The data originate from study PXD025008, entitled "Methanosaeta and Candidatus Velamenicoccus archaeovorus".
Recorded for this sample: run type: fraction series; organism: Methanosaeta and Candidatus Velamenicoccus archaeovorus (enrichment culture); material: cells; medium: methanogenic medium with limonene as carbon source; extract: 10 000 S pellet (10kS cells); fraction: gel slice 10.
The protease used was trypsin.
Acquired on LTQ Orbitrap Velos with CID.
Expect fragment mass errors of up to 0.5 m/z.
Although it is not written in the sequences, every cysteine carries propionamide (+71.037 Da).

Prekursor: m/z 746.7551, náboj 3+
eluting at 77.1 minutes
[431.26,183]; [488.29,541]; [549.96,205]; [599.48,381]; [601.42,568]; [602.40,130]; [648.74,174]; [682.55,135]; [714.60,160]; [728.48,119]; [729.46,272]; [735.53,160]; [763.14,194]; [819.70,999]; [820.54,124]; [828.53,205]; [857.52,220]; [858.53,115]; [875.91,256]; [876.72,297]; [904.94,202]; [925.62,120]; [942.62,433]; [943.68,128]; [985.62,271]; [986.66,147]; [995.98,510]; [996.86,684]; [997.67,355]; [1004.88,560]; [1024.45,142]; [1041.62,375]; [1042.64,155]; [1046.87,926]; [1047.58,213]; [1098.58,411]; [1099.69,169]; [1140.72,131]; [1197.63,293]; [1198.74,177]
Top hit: VMADVDLLQIVVNNLIGNAVK
Match confidence: 99%
Chemical formula: C99H172N26O30S; Mass error: -0.8 ppm; Share of listed intensity explained: 80%; Bond coverage: 13 of 20; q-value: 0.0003; Measured neutral mass: 2237.243 Da; Stretches of unproven order: V1-M2, A3-L8, N18-A19
Ion assignments: y4 at 431.26; y5 +G at 488.29; y6 +I at 601.42; y7 +L at 714.60; y8 +N at 828.53; y9 +N at 942.62; y10 +V at 1041.62; y11 +V at 1140.72; y19^2+ at 1004.88; b8 at 857.52; b9 +Q at 985.62; b10 +I at 1098.58; b10^2+ at 549.96; b11 +V at 1197.63; b11^2+ at 599.48; b12^2+ +V at 648.74; b14^2+ +NN at 763.14; b15^2+ +L at 819.70; b16^2+ +I at 875.91; b17^2+ +G at 904.94; b19^2+ +NA at 996.86; b20^2+ +V at 1046.87; y9-17 at 925.62; y6 isotope at 602.40; b8 isotope at 858.53; y9 isotope at 943.68; b9 isotope at 986.66; y10 isotope at 1042.64; b10 isotope at 1099.69; b11 isotope at 1198.74